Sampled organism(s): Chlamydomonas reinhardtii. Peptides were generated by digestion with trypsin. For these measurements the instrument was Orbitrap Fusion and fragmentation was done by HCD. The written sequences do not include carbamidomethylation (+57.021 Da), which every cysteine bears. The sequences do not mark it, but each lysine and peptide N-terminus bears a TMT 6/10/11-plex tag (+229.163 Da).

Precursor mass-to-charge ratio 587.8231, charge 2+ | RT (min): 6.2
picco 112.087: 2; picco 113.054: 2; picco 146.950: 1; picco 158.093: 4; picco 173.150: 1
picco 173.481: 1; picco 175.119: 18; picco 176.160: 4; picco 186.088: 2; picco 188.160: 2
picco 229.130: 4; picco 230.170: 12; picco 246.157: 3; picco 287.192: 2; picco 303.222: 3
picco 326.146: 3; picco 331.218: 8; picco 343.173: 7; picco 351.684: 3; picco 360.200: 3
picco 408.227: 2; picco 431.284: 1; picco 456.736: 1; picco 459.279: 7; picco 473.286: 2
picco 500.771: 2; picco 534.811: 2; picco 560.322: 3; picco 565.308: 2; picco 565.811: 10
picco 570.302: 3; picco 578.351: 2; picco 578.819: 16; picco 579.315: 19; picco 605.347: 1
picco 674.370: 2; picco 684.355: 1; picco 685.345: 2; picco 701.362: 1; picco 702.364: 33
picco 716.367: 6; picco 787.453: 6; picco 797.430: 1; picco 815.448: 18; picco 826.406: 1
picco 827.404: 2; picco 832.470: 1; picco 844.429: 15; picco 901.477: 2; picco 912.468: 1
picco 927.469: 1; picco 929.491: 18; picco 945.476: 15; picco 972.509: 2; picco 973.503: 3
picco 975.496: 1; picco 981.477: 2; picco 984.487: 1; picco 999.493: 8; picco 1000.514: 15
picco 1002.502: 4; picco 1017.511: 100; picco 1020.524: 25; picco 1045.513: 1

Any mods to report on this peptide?
No.

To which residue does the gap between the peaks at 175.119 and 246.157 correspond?
The match is alanine (A): gap 71.038, residue mass 71.037.

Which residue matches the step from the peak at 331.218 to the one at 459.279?
Between the peaks lies a gap of 128.061, matching glutamine (Q), for which the residue mass is 128.059.

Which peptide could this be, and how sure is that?
* TQENINAR (prob. 99%)

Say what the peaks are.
{"112.087": "immonium R-NH3", "158.093": "y1-NH3", "175.119": "y1", "186.088": "int NA", "229.130": "y2-NH3", "230.170": "whole tag", "246.157": "y2", "303.222": "a1", "331.218": "b1", "343.173": "y3-NH3", "360.200": "y3", "431.284": "a2", "459.279": "b2", "473.286": "y4", "560.322": "a3", "578.819": "parent-H2O++", "579.315": "parent-NH3++", "674.370": "a4", "684.355": "b4-H2O", "702.364": "b4", "716.367": "y6", "787.453": "a5", "797.430": "b5-H2O", "815.448": "b5", "827.404": "y7-NH3", "844.429": "y7", "912.468": "b6-NH3", "929.491": "b6"}

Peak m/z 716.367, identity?
The identity of the m/z 716.367 peak is y6: the last 6 residues (ENINAR), charge 1+.